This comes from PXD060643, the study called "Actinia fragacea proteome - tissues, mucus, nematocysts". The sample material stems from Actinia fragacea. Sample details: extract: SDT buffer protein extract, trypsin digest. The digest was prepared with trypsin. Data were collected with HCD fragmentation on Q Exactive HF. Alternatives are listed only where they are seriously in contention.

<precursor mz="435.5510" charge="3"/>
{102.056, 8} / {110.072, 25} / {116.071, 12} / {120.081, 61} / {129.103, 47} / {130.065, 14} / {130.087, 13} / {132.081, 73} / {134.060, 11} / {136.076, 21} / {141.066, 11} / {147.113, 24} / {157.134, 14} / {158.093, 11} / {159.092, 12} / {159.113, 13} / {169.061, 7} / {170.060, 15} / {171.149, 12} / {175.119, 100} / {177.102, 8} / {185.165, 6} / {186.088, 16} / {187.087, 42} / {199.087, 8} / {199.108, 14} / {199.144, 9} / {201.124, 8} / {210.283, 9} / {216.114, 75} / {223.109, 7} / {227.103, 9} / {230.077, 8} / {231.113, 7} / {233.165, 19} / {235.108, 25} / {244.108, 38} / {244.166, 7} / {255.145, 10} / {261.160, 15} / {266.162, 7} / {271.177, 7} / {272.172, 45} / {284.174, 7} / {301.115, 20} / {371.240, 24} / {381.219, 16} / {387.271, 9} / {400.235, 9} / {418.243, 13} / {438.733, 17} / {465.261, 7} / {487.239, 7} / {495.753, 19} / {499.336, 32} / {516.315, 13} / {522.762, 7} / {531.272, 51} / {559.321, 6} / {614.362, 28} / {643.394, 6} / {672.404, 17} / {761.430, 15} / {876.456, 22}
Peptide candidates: {"GWANDFDKVPR": 0.99}
Calculated monoisotopic mass: 1303.6309 Da
Mass error: +0.2 ppm
Explained intensity: 51%
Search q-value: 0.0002
Neutral mass: 1303.631 Da
Order taken from the database: G1-W2
Matched peaks:
120.081,F immonium
158.093,y(1)-NH3
159.092,W immonium
175.119,y(1)
186.088,int(AN)
216.114,a(2)
230.077,int(ND)
244.108,b(2)
255.145,y(2)-NH3
272.172,y(2)
301.115,int(AND)
371.240,y(3)
381.219,y(6) 2+
438.733,y(7) 2+
487.239,y(8)-NH3 2+
495.753,y(8) 2+
499.336,y(4)
522.762,y(9)-NH3 2+
531.272,y(9) 2+
614.362,y(5)
761.430,y(6)
876.456,y(7)